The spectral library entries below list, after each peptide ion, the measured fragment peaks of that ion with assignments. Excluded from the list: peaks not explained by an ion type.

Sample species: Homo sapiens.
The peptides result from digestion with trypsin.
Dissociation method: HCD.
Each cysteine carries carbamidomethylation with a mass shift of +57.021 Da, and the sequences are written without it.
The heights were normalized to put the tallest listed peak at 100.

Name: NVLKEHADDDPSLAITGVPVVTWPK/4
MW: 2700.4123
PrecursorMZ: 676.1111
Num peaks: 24
186.124 38 a2
207.113 17 y3-NH3(2+)
214.118 21 b2
244.166 24 y2
284.161 17 b5-NH3(2+)
296.199 9 VPV internal
327.203 6 b3
397.245 15 PVVT internal
413.747 36 y7(2+)
430.247 18 y3
531.294 7 y4
569.267 16 b10(2+)
583.322 7 PVVTW internal
630.360 21 y5
652.305 28 b12-H2O(2+)
661.310 24 b12(2+)
708.844 15 b13-H2O(2+)
717.847 26 b13(2+)
729.429 8 y6
753.371 48 b14(2+)
826.484 100 y7
982.575 20 y9
1083.616 18 y10
1137.519 6 b10
Posterior probability: 99%

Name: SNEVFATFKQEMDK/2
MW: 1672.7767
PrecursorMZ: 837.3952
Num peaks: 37
120.081 9 F immonium
129.102 13 y1-H2O
130.086 7 y1-NH3
147.113 13 y1
185.055 12 b2-NH3
202.082 54 b2
244.093 5 NE internal
262.139 12 y2
303.130 4 a3
314.098 20 b3-NH3
331.124 100 b3
343.161 6 NEV internal
393.181 10 y3
412.182 3 b4-H2O
413.167 12 b4-NH3
430.193 29 b4
522.222 9 y4
549.271 7 y9(2+)
577.260 5 b5
622.801 12 y10(2+)
623.302 12 y10(2+)+i
632.270 8 y5-H2O
650.283 12 y5
672.335 9 y11(2+)
672.838 11 y11(2+)+i
736.857 7 y12(2+)
737.362 7 y12(2+)+i
778.377 13 y6
828.394 8 prec-H2O(2+)
828.889 10 prec-NH3(2+)
925.442 17 y7
1026.492 29 y8
1079.509 5 y9-H2O
1097.529 36 y9
1226.590 6 y10-H2O
1244.600 57 y10
1343.669 9 y11
Posterior probability: 99%

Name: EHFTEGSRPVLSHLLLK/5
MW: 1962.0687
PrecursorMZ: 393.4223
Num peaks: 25
110.072 56 H immonium
120.081 32 F immonium
129.103 33 y1-H2O
130.087 30 y1-NH3
147.113 23 y1
199.181 5 LL-CO internal
201.123 3 LS internal
225.099 8 SH internal
227.175 4 LL internal
249.099 100 b2-H2O
251.151 8 HL internal
260.197 12 y2
267.109 16 b2
301.163 5 GSR internal
338.183 11 LSH internal
364.237 4 HLL internal
373.282 10 y3
396.168 23 b3-H2O
414.180 12 b3
451.269 8 LSHL internal
486.366 14 y4
497.215 11 b4-H2O
515.229 3 b4
623.430 5 y5
710.460 12 y6
Posterior probability: 99%

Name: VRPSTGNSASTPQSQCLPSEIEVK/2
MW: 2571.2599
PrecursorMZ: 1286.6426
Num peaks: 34
147.113 9 y1
226.119 7 PQ internal
239.150 24 b2-NH3
246.181 29 y2
256.177 32 b2
314.134 10 PSE internal
357.214 21 y3-H2O
375.224 11 y3
427.220 6 LPSE internal
488.308 22 y4
556.262 35 PSEIE internal
617.351 7 y5
655.330 11 PSEIEV internal
714.321 10 PQSQCL internal
783.428 6 y7-H2O
801.436 100 y7
842.448 6 a9
870.443 20 b9
914.519 9 y8
957.471 20 b10
1030.531 6 a11
1040.510 9 b11-H2O
1042.995 9 b20(2+)
1058.524 64 b11
1074.554 8 y9
1164.053 11 b22(2+)
1277.635 10 prec-H2O(2+)
1278.133 27 prec-NH3(2+)
1283.639 23 b13
1370.660 7 b14
1498.730 21 b15
1514.752 31 y13
1743.844 26 a17
1771.840 53 b17
Posterior probability: 99%

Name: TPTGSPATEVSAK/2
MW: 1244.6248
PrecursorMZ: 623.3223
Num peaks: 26
129.102 15 y1-H2O
130.087 7 y1-NH3
147.113 25 y1
159.077 8 TG internal
171.113 61 a2
199.109 78 b2
218.151 8 y2
246.110 10 TGS internal
305.184 27 y3
343.163 8 PTGS internal
357.176 7 b4
399.187 8 PATE internal
401.720 13 y8(2+)
404.251 11 y4
426.196 20 b5-H2O
444.209 31 b5
515.263 28 y11-H2O(2+)
563.788 7 y12-H2O(2+)
564.289 8 y12-NH3(2+)
572.796 59 y12(2+)
614.317 31 prec-H2O(2+)
634.341 8 y6
802.433 100 y8
889.455 12 y9
946.494 59 y10
1047.539 62 y11
Posterior probability: 99%